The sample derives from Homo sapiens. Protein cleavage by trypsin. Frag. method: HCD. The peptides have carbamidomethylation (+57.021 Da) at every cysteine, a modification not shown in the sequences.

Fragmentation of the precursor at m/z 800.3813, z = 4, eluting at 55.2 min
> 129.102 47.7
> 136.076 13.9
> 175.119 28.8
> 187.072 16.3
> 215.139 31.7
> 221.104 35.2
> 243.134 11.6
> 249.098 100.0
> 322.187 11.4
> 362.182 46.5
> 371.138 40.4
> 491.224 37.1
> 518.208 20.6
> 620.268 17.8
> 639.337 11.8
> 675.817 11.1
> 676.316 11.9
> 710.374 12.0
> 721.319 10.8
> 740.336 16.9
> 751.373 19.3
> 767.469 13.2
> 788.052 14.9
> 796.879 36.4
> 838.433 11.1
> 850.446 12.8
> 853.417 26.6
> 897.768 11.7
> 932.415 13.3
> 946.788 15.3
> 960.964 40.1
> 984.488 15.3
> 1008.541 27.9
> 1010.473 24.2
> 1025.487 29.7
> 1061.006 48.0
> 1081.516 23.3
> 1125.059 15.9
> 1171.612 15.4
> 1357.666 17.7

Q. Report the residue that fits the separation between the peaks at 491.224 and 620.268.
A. Gap: 129.044 | Match: glutamate (E) | Residue mass: 129.043

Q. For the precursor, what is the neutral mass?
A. 3197.496 Da [(m/z − 1.00728) × 4].

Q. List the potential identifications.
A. [Gln->pyro-Glu]-QHLEETTQKAESQLLECKASWEERER
Match confidence: firm, 99%

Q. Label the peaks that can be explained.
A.
- 175.119: y1
- 675.817: y10^2
- 740.336: y11^2
- 796.879: y12^2
- 853.417: y13^2
- 960.964: y15^2
- 1025.487: y16^2
- 1061.006: y17^2
- 1125.059: y18^2
- 249.098: b2
- 362.182: b3
- 491.224: b4
- 620.268: b5
- 721.319: b6
- 932.415: b8-H2O
- 221.104: a2
- 215.139: LE-CO internal
- 243.134: LE internal
- 676.316: y10^2 M+1

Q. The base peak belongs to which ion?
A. The identity of the m/z 249.098 peak is b2: the first 2 residues (QH), charge 1+.

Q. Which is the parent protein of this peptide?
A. Nucleoprotein TPR (TPR, P12270), residues 1111 to 1136.

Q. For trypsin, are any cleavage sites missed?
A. Uncut after K9, K18 and R24; total 3.